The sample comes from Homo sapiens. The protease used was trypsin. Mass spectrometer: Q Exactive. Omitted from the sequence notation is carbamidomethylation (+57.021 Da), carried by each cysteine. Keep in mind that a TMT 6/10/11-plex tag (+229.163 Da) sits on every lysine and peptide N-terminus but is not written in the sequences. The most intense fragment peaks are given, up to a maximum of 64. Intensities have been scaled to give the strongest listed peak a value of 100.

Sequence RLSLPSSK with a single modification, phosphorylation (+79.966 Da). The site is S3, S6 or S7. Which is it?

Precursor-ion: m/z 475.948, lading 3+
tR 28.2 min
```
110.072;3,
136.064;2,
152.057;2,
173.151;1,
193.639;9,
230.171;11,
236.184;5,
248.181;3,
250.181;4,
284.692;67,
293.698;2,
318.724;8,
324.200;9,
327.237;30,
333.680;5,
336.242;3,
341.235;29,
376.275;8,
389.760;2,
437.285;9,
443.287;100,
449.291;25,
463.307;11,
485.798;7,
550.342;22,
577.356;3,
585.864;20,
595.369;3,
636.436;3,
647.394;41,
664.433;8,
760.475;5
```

The site turns out to be S3: RLS[+79.9663]LPSSK. Modification at S3 explains y(4)²⁺ at 324.200, y(3) at 550.342 and y(4) at 647.394; modification at S6 does not. When tested against y(2) at 463.307, y(3) at 550.342 and y(4) at 647.394, the placement at S3 holds and the placement at S7 does not.

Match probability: 0.99
Peak assignments: 443.287 is precursor-H3PO4³⁺ | 284.692 is b(3)-H3PO4²⁺ | 647.394 is y(4) | 341.235 is b(4)-H3PO4²⁺ | 550.342 is y(3) | 230.171 is intact tag | 463.307 is y(2) | 324.200 is y(4)²⁺ | 193.639 is b(1)²⁺ | 376.275 is y(1) | 760.475 is y(5) | 333.680 is b(3)²⁺ | 250.181 is b(2)²⁺ | 389.760 is b(5)-H3PO4²⁺